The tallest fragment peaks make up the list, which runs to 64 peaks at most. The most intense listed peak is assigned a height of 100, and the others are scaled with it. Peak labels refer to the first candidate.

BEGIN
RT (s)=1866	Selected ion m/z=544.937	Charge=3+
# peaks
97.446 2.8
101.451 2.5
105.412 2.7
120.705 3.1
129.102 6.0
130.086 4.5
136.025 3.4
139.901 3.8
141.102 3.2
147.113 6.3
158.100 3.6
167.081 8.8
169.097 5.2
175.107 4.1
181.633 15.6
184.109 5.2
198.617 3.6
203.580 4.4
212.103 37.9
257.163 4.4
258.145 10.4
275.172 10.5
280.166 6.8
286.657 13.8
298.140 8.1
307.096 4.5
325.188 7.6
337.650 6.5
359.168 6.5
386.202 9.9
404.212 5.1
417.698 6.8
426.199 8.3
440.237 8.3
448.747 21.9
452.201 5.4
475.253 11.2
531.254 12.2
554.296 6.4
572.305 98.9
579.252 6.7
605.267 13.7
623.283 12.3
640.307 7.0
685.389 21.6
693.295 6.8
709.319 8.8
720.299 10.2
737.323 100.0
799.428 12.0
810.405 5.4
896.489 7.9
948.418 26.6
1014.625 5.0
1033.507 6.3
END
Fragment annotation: 129.102 [y1-18]; 130.086 [y1-17]; 141.102 [int. PA-28]; 147.113 [y1]; 169.097 [int. PA]; 184.109 [int. NP-28]; 212.103 [int. NP]; 257.163 [y2-18]; 258.145 [y2-17]; 275.172 [y2]; 286.657 [y5^2]; 298.140 [int. PAE]; 325.188 [int. PNL]; 359.168 [b3]; 386.202 [y3-18]; 404.212 [y3]; 426.199 [int. PAEQ]; 440.237 [y8-17^2]; 448.747 [y8^2]; 475.253 [y4]; 531.254 [b9^2]; 554.296 [y5-18]; 572.305 [y5]; 605.267 [b5-18]; 623.283 [b5]; 685.389 [y6]; 720.299 [b6-17]; 737.323 [b6]; 799.428 [y7]; 896.489 [y8]; 948.418 [b8]
Possible peptides:
  SRDYTNPNLPAEQK, probability 99%
Modified residues: none | Intensity explained: 79% | Bond coverage: 10 of 13

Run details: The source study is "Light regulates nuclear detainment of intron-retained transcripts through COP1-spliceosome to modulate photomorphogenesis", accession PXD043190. Organism(s): Arabidopsis thaliana. Sample details: genotype: DCS1 overexpression (YFP tag); treatment: immunoprecipitation bait DCS1 (YFP tag). The sample was digested using trypsin. Recorded with HCD fragmentation (instrument: Orbitrap Fusion).